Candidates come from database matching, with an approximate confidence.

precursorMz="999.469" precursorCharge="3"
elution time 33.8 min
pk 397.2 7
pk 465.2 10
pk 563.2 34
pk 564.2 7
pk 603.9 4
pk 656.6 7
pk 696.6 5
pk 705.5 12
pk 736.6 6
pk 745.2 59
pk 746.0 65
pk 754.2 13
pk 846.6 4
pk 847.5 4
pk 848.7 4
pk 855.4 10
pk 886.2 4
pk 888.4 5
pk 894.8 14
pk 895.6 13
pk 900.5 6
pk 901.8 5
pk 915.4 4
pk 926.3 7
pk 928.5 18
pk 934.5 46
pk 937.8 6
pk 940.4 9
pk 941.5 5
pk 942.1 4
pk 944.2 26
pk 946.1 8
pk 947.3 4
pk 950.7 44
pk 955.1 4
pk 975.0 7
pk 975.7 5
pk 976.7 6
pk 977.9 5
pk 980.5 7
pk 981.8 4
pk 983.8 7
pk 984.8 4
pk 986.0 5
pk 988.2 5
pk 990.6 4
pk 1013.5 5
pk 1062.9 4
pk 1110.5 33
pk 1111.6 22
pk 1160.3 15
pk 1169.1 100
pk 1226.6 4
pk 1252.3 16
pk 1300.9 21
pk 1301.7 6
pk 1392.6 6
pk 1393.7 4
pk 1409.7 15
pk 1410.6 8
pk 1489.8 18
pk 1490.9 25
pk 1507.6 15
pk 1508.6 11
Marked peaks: 397.2 b1 | 563.2 b3-H3PO4 | 564.2 b3-H3PO4+i | 705.5 b11-H3PO4²⁺ | 745.2 y15²⁺ | 754.2 b11²⁺ or b12-H3PO4²⁺ | 855.4 y8 or b5 | 888.4 y18²⁺ | 894.8 b15-H3PO4²⁺ | 926.3 y9 | 928.5 a6 | 944.2 b15²⁺ | 1013.5 y10 | 1110.5 y11 | 1111.6 y11+i | 1169.1 y23²⁺ | 1252.3 y24²⁺ | 1300.9 y25²⁺ | 1392.6 y14 | 1393.7 y14+i | 1409.7 b11-H3PO4 | 1410.6 b11-H3PO4+i | 1489.8 y15 | 1507.6 b11 | 1508.6 b11+i
Sequences that fit:
#1 [TMT6plex]-S[Phospho]PS[Phospho]PPTQHTGQPPGQPSAPSQLSAPR [65%]
#2 [TMT6plex]-S[Phospho]PSPPT[Phospho]QHTGQPPGQPSAPSQLSAPR [10%]
#3 [TMT6plex]-S[Phospho]PSPPTQHT[Phospho]GQPPGQPSAPSQLSAPR [10%]
The peaks do not settle the modification site.
Species: Homo sapiens

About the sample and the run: Source organism: Homo sapiens. The sample: strain: HEK293T; material: cells; extract: phosphopeptide enrichment (Fe-NTA); fraction: 5. Digestion of the proteins employed trypsin. For these measurements the instrument was Orbitrap Fusion Lumos and fragmentation was done by CID. Fragment tolerance: 0.5 m/z.